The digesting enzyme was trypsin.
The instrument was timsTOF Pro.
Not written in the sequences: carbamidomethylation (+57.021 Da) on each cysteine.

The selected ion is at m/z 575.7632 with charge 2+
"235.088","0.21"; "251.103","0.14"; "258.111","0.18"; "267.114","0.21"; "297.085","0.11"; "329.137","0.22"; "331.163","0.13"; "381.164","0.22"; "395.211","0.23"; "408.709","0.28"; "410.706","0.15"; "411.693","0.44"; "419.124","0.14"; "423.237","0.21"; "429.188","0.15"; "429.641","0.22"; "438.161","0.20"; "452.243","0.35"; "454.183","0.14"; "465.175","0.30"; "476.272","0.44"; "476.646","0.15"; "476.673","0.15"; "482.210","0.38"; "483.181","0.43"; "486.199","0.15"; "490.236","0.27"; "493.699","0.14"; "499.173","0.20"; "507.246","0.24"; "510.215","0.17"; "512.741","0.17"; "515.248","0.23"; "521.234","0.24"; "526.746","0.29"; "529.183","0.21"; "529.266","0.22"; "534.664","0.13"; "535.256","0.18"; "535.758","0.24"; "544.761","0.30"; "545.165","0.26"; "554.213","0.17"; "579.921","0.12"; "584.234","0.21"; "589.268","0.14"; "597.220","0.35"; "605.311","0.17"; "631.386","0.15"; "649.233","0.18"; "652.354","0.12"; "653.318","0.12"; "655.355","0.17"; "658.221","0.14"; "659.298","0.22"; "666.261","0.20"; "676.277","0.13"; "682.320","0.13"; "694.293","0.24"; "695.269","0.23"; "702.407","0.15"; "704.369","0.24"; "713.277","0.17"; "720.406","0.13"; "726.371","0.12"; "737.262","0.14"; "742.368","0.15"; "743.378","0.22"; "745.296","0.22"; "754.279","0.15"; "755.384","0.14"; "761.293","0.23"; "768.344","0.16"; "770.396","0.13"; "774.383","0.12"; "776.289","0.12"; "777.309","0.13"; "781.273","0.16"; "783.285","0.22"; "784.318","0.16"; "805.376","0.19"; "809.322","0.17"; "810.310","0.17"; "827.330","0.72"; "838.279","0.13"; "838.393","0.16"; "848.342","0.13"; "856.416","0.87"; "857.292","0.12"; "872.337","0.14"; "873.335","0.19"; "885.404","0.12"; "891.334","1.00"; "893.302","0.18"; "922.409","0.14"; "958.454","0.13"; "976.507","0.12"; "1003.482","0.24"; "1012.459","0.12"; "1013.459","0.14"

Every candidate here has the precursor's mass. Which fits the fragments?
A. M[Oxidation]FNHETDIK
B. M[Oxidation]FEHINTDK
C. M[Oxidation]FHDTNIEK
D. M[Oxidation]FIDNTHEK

A
Matches (b and y ions) = 7 for A, 2 for B, 2 for C and 2 for D.

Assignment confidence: 0.99
Explained peaks: 891.334 b(7), 856.416 y(7), 827.330 b(7)-CH4SO, 476.272 y(4), 483.181 int(HETD), 1003.482 y(8), 381.164 a(3), 529.183 b(4)-NH3, 267.114 a(2), 873.335 b(7)-H2O, 605.311 y(5), 838.393 y(7)-H2O, 742.368 y(6), 658.221 b(5)-NH3, 493.699 b(8)-H2O++, 776.289 b(6)